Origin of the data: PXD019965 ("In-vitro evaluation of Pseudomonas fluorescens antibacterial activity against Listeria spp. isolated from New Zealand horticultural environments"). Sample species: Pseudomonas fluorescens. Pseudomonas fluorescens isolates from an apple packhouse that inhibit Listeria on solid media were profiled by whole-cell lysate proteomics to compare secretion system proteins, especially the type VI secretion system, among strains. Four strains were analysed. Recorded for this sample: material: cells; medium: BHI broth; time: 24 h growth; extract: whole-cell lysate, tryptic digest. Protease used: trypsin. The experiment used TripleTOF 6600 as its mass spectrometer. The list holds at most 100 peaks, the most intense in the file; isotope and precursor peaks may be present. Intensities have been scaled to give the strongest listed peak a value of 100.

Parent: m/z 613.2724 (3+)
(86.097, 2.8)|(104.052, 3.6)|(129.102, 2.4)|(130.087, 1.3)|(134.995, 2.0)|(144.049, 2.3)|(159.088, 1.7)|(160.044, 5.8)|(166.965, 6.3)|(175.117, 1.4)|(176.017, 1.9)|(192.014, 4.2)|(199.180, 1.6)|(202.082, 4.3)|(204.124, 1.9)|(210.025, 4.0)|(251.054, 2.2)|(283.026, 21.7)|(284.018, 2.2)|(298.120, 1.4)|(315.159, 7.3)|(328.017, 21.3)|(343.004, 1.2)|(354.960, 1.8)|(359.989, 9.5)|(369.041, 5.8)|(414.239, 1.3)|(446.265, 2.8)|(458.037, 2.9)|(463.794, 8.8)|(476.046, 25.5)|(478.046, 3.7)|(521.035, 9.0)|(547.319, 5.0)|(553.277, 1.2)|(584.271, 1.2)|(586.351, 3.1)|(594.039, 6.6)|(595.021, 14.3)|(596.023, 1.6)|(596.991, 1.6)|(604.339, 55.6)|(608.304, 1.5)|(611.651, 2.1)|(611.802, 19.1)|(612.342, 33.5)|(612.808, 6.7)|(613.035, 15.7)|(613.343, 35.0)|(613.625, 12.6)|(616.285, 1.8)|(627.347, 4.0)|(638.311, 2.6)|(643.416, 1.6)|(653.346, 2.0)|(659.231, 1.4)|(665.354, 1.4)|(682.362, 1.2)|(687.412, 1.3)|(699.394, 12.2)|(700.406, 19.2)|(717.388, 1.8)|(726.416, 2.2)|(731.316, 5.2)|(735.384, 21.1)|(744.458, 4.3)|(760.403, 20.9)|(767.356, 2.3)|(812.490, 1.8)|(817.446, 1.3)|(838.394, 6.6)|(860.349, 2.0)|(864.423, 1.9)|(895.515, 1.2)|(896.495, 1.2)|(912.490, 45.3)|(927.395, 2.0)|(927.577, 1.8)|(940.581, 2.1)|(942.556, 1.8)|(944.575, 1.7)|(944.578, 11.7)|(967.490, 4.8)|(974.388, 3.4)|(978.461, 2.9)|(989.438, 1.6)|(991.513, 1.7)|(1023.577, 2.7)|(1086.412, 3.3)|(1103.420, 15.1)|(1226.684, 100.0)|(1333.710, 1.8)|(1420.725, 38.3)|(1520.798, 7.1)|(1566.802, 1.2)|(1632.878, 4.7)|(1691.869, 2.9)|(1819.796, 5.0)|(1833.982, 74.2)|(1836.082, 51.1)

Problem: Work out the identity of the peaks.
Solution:
y1 +R 175.117
y4 +TAV 446.265
y5 +T 547.319
y6 +G 604.339
y7 +M 735.384
y8 +E 864.423
y9 +N 978.461
b6 616.285
b7 +D 731.316
b8 +E 860.349
b9 +N 974.388
b10 +E 1103.420
b10-NH3 1086.412
imm(L/I) 86.097
imm(M) 104.052

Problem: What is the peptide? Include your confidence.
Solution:
- MALEGNDENEMGTTAVR | very strong

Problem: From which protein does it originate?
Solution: Elongation factor Tu (tuf1, A0A120G351), residues 177 to 193.